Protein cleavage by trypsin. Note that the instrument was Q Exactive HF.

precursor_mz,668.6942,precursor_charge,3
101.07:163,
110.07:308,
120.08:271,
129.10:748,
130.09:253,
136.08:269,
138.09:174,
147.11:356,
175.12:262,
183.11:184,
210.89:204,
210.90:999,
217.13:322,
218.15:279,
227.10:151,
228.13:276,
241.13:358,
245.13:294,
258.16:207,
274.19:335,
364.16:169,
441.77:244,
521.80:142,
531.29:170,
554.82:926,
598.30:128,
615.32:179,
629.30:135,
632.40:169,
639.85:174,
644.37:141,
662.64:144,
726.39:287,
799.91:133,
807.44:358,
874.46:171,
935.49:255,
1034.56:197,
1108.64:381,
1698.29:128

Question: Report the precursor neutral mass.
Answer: 2003.061 Da; that is (m/z − 1.00728) times 3.

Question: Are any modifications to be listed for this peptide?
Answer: No, there is none to report.

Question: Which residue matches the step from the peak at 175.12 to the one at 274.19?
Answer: The observed gap, 99.07, agrees with the residue mass of valine (V), 99.07.

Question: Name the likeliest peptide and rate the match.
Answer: {"TRPEGGKPFVQYLQEVR": "99%"}

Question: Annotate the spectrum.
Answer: b2-17 241.13; y6 807.44; y2 274.19; b7 726.39; imm F 120.08; imm Y 136.08; y1 175.12; y7 935.49; b2 258.16; y8 1034.56; y10^2+ 639.85; y4 531.29; imm Q 101.07; y5 644.37; b6 598.30

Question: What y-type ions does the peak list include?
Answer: y1, y2, y4, y5, y6, y7, y8 and y10.

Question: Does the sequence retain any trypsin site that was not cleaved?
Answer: Count: 0.